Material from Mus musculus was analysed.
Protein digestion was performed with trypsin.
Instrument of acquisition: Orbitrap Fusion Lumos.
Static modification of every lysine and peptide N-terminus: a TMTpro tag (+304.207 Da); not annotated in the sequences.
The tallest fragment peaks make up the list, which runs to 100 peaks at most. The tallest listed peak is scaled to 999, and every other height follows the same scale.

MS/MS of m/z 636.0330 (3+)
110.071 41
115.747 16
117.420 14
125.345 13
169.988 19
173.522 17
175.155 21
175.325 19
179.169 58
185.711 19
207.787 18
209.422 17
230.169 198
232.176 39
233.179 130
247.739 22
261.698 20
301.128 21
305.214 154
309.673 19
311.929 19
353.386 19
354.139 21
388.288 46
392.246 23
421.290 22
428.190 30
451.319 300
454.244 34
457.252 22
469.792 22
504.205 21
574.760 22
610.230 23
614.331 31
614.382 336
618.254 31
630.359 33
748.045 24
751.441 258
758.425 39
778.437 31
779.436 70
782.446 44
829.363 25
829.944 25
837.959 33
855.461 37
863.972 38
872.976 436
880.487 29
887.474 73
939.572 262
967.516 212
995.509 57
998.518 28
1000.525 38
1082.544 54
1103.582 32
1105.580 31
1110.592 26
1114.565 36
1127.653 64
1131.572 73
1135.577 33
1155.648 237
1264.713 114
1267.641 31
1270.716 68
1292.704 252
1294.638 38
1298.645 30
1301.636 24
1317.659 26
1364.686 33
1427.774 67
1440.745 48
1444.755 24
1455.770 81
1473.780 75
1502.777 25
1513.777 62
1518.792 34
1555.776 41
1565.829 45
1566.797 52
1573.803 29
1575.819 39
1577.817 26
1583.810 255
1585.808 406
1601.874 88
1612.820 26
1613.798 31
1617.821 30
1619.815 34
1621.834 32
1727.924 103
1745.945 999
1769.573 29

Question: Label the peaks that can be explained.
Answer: 451.32 (y1), 614.38 (y2), 751.44 (y3), 880.49 (y4), 967.52 (y5), 1082.54 (y6), 392.25 (b1), 939.57 (b3), 1155.65 (b5), 1292.70 (b6), 1455.77 (b7), 1127.65 (a5), 1264.71 (a6), 1427.77 (a7), 630.36 (precursor-NH3^3), 354.14 (int SEH), 110.07 (H immonium), 305.21 (tag ion)

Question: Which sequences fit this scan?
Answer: SKDSEHYK (very high, 99%)

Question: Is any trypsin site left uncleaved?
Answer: Missed sites: 1, after K2.

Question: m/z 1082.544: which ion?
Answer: The ion observed at m/z 1082.544 is y6. It represents the last 6 residues (DSEHYK), charge 1+.